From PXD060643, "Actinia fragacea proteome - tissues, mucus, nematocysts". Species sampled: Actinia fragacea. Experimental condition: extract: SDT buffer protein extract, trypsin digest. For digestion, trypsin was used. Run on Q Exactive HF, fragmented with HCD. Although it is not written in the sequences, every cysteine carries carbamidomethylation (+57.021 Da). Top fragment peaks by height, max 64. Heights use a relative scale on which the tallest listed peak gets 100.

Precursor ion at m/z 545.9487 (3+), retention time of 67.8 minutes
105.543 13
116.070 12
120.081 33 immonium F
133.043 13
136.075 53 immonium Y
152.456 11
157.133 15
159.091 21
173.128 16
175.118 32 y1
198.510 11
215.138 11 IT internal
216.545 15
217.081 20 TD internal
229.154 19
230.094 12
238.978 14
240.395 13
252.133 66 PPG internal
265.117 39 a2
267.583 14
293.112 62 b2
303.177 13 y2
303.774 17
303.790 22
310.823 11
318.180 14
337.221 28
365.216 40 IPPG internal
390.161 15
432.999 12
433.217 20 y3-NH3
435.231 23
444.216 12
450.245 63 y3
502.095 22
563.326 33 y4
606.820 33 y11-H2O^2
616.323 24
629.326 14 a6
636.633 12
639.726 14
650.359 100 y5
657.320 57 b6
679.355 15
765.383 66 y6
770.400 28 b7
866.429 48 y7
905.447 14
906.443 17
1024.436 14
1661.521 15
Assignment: YEIPPGITDSLFQR, probability 99%
Modifications: none; Molecular formula: C75H114N18O23; Calculated mass: 1634.8304 Da; Precursor mass error: -3.8 ppm; Explained intensity: 63%; Bond coverage: 9 of 13; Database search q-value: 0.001; Protein: Counting factor 60-like (LOC116299823, A0A6P8I8L1); Protein positions: 270-283; Measured neutral mass: 1634.824 Da; Order not shown by the fragments: Y1-E2, I3-G6